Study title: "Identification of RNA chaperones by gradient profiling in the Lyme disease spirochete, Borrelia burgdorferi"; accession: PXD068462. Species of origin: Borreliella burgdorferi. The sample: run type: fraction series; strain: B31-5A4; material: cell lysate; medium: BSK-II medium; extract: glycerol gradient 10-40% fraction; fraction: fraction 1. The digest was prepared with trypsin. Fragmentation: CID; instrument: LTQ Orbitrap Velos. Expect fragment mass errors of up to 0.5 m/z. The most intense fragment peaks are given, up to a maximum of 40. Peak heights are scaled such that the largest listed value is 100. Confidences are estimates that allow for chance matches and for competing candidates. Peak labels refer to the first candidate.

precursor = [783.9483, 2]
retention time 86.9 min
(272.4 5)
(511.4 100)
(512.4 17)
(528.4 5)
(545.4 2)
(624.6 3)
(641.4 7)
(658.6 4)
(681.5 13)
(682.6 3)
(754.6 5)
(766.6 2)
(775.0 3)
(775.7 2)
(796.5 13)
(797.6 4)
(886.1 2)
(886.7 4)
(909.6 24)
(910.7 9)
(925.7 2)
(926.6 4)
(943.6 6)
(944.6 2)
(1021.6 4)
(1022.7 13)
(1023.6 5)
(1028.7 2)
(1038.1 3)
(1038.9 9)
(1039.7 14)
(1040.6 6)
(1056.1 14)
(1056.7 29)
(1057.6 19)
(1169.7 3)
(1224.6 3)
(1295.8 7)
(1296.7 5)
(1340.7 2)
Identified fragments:
| m/z | ion |
|---|---|
| 272.4 | y2 |
| 511.4 | y5 |
| 624.6 | y6 |
| 681.5 | y7 |
| 796.5 | y8 |
| 909.6 | y9 |
| 1022.7 | y10 |
| 1169.7 | y11 |
| 1340.7 | y13 |
| 545.4 | b5 |
| 658.6 | b6 |
| 886.7 | b8 |
| 943.6 | b9 |
| 1056.7 | b10 |
| 1295.8 | b13 |
| 528.4 | b5-NH3 |
| 641.4 | b6-NH3 |
| 754.6 | b7-NH3 |
| 925.7 | b9-H2O |
| 926.6 | b9-NH3 |
| 1039.7 | b10-NH3 |
| 1028.7 | a10 |
| 775.0 | prec-H2O(2+) |
| 512.4 | y5 iso1 |
| 682.6 | y7 iso1 |
| 797.6 | y8 iso1 |
| 910.7 | y9 iso1 |
| 944.6 | b9 iso1 |
| 1023.6 | y10 iso1 |
| 1040.6 | b10-NH3 iso1 |
| 1057.6 | b10 iso1 |
| 1296.7 | b13 iso1 |
Top hit: ILGNFILDGIPAAPR
Confidence: probable, 90%
PTMs: none; Molecular formula: C73H119N19O19; Mass error: -7.0 ppm; Share of listed intensity explained: 89%; Backbone bonds with an ion: 9 of 14; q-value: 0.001; Observed mass: 1565.882 Da; Residues the ladder does not order: G3-N4, P11-A13, P14-R15